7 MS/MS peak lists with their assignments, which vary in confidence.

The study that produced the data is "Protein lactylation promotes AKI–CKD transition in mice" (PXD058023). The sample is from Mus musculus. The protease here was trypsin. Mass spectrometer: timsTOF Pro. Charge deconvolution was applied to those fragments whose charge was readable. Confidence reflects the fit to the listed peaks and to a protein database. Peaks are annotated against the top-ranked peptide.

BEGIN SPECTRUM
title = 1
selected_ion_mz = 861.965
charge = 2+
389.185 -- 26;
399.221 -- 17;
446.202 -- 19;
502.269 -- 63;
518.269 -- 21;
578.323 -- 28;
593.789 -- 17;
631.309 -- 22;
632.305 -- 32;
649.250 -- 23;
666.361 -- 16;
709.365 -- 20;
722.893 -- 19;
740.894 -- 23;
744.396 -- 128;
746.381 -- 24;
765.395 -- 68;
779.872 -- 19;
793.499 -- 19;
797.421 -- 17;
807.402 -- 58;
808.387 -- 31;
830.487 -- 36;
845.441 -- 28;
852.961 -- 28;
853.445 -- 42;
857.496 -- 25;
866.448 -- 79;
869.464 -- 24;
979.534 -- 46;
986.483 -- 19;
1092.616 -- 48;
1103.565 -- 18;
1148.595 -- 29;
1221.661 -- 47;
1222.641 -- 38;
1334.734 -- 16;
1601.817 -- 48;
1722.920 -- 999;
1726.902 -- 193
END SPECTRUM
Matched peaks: 765.395 (y6); 866.448 (y7 +T); 979.534 (y8 +I); 1092.616 (y9 +I); 1221.661 (y10 +E); 1334.734 (y11 +L); 389.185 (b3 +M(ox)QL); 502.269 (b4 +L); 631.309 (b5 +E); 744.396 (b6 +I); 852.961 (p-H2O++); 853.445 (p-NH3++); 1722.920 (p)
Ranking:
* M(ox)QLLEIITTDK(hib)TSK, probability 0.30
* M(ox)QLLEIITTDKTSK(hib), probability 0.05
Measured neutral mass: 1721.915 Da

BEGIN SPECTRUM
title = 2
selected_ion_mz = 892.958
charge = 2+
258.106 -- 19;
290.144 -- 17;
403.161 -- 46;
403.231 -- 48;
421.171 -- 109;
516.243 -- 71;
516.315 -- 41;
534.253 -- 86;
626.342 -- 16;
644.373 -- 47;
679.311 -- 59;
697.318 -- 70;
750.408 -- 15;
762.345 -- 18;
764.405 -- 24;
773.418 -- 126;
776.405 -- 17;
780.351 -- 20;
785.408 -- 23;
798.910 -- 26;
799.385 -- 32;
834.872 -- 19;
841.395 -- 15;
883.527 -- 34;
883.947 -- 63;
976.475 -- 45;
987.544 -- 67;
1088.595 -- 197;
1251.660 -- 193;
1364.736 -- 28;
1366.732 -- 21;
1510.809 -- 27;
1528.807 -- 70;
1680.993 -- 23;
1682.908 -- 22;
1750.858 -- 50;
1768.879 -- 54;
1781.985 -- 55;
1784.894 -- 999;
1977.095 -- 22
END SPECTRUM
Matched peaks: 290.144 (y2 +DR); 403.231 (y3 +L); 516.315 (y4 +L); 644.373 (y5 +Q); 773.418 (y6 +E); 987.544 (y7 +K(hib)); 1088.595 (y8 +T); 1251.660 (y9 +Y); 626.342 (y9++); 1364.736 (y10 +L); 764.405 (y11++ +Y); 258.106 (b2 +EQ); 421.171 (b3 +Y); 534.253 (b4 +L); 697.318 (b5 +Y); 403.161 (b3-H2O); 516.243 (b4-H2O); 679.311 (b5-H2O); 780.351 (b6-H2O); 883.947 (p-H2O++); 1784.894 (p)
Ranking:
* EQYLYTK(hib)EQLLDR, probability 0.90
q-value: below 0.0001
Measured neutral mass: 1783.901 Da

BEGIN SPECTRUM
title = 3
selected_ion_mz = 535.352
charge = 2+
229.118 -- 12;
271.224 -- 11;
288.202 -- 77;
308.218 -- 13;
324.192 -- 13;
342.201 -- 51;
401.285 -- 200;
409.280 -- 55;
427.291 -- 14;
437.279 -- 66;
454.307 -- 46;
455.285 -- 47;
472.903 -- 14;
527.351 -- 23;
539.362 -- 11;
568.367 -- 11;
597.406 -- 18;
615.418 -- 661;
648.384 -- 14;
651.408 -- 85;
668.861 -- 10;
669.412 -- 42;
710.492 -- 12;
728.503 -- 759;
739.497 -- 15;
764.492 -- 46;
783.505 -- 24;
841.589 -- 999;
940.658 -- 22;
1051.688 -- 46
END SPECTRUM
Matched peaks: 288.202 (y2 +LR); 401.285 (y3 +I); 615.418 (y4 +K(hib)); 308.218 (y4++); 728.503 (y5 +L); 841.589 (y6 +L); 940.658 (y7 +V); 229.118 (b2 +EV); 342.201 (b3 +L); 455.285 (b4 +L); 669.412 (b5 +K(hib)); 597.406 (y4-H2O); 324.192 (b3-H2O); 437.279 (b4-H2O); 651.408 (b5-H2O); 764.492 (b6-H2O); 427.291 (a4)
Ranking:
* EVLLK(hib)ILR, probability 0.90
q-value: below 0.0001
Measured neutral mass: 1068.689 Da

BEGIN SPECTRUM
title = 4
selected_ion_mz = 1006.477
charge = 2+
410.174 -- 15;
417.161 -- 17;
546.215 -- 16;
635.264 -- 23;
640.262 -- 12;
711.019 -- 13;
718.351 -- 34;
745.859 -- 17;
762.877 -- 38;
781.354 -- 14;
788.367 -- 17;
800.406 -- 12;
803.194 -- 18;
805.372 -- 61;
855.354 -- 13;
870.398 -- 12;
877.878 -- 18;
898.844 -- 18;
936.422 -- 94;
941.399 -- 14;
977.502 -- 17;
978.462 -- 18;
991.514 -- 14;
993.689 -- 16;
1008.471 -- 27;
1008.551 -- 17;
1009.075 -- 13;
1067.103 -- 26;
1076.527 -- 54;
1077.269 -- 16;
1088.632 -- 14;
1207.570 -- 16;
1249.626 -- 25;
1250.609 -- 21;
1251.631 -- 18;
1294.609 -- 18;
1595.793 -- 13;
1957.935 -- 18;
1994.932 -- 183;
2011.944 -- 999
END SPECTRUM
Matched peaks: 718.351 (y6); 805.372 (y7 +S); 936.422 (y8 +M); 1249.626 (y10 +K(hib)V); 762.877 (y12++ +FQ); 1595.793 (y13 +A); 417.161 (b4); 635.264 (b6 +AF); 1076.527 (b9 +QK(hib)V); 1207.570 (b10 +M); 1294.609 (b11 +S); 788.367 (y7-NH3); 2011.944 (p)
Ranking:
* TDEAAFQK(hib)VMSNLDSNR, probability 0.35
Measured neutral mass: 2010.939 Da

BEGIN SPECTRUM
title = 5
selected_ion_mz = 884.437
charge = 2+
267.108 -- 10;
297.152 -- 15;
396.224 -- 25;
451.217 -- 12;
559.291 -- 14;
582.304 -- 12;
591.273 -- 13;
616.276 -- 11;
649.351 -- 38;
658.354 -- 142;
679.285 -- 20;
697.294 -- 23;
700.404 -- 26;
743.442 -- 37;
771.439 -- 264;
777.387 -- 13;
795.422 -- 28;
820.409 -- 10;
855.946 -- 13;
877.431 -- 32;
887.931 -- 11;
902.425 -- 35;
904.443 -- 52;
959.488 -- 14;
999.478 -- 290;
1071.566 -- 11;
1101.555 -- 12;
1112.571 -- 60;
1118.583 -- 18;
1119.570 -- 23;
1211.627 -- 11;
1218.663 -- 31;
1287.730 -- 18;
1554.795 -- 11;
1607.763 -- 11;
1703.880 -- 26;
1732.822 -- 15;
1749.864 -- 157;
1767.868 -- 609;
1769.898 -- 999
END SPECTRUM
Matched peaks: 795.422 (y6); 1071.566 (y8 +LY); 267.108 (b2 +EH); 697.294 (b6); 1101.555 (b9 +LYK); 679.285 (b6-H2O); 1767.868 (p)
Ranking:
* EHMGEILYKLSSM(ox)K(hib), probability 0.35
Measured neutral mass: 1766.859 Da

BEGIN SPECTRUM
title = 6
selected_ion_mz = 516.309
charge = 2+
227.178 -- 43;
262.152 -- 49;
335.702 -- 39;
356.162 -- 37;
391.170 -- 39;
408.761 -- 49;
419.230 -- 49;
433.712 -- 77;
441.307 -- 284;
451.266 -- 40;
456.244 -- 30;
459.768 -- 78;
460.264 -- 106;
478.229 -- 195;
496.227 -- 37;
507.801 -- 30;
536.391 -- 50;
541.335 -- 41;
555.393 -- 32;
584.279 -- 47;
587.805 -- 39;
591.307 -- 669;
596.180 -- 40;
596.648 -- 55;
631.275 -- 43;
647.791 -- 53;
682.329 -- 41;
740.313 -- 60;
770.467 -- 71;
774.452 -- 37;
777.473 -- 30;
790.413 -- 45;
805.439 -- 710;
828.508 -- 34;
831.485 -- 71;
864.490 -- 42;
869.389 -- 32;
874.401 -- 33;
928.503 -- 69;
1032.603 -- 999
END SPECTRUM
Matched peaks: 262.152 (y2 +SR); 478.229 (y4 +SE); 591.307 (y5 +I); 805.439 (y6 +K(hib)); 459.768 (y7++ +I); 227.178 (b2 +LI); 441.307 (b3 +K(hib)); 770.467 (b6 +ISE); 536.391 (b4-H2O); 507.801 (p-NH3++)
Ranking:
* LIK(hib)ISESR, probability 0.90
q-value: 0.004
Measured neutral mass: 1030.603 Da

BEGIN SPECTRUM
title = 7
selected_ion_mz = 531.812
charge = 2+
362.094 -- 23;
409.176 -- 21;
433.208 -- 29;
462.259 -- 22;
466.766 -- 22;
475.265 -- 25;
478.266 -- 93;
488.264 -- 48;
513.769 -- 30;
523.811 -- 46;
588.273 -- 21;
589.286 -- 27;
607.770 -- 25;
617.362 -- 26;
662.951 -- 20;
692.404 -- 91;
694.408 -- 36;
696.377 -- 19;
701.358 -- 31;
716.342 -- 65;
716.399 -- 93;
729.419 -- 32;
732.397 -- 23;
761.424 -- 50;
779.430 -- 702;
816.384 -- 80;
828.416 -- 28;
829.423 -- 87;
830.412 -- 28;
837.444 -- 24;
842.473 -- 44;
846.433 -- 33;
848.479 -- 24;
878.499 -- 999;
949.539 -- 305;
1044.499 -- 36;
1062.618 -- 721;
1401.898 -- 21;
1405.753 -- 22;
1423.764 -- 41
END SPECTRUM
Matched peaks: 478.266 (y4); 692.404 (y5 +K(hib)); 779.430 (y6 +S); 878.499 (y7 +V); 949.539 (y8 +A); 475.265 (y8++); 716.399 (b6); 761.424 (y6-H2O); 466.766 (y8-NH3++); 1062.618 (p); 433.208 (internal-SK(hib)M)
Ranking:
* LAVSK(hib)MISK, probability 0.90
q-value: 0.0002
Measured neutral mass: 1061.609 Da